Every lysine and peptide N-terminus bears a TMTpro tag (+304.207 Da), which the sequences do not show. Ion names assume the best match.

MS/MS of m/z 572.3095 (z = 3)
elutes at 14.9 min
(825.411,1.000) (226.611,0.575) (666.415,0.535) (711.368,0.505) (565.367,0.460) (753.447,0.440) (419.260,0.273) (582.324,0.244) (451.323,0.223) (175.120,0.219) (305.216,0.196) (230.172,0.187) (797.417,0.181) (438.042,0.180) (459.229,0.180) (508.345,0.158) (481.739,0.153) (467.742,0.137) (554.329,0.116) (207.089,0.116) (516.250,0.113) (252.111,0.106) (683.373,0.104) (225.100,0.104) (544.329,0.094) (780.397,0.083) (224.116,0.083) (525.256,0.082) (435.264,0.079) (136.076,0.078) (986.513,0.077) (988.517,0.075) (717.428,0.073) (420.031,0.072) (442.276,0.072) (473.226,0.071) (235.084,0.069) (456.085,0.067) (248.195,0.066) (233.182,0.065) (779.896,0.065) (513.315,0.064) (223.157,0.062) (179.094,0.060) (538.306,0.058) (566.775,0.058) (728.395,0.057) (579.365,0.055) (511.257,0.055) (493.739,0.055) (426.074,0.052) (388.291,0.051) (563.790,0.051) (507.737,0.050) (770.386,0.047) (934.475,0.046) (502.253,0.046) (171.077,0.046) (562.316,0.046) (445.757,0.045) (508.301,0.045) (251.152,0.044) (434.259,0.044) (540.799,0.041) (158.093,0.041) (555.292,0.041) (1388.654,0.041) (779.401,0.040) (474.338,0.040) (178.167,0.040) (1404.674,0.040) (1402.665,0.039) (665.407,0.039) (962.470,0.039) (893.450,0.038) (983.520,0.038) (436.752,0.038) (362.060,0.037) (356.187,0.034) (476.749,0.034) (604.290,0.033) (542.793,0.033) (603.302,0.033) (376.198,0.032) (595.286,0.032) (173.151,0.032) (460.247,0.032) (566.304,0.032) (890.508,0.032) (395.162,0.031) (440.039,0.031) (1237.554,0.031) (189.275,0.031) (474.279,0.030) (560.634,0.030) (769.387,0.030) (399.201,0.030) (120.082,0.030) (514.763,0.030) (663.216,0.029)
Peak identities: 451.323 y1, 508.345 y2, 565.367 y3, 666.415 y4, 753.447 y5, 890.508 y6, 445.757 y6++, 419.260 b1, 582.324 b2, 711.368 b3, 825.411 b4, 962.470 b5, 481.739 b5++, 525.256 b6++, 604.290 b8++, 436.752 y6-H2O++, 473.226 b5-NH3++, 516.250 b6-H2O++, 566.775 b7-H2O++, 595.286 b8-H2O++, 554.329 a2, 683.373 a3, 797.417 a4, 934.475 a5, 566.304 parent-H2O+++, 207.089 int. HS-H2O, 224.116 int. NH-CO, 225.100 int. HS, 252.111 int. NH, 136.076 Y immonium, 305.216 intact tag
Candidate peptides:
- NYENHSTGGK - confident
Modified residues: only the fixed ones; Calculated monoisotopic mass: 1713.8931 Da; Mass error: +7.9 ppm; Bonds covered: 9 of 9; Source protein: Cell surface hyaluronidase (Cemip2, Q5FWI3); Residues: 367-376; Order not shown by the fragments: none

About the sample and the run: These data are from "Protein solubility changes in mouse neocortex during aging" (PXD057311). Sample species: Mus musculus. The sample: run type: fraction series; material: neocortex; fraction: basic pH fraction 64. The digestion used trypsin. Instrument used: Orbitrap Exploris 480. Fragmentation used: HCD.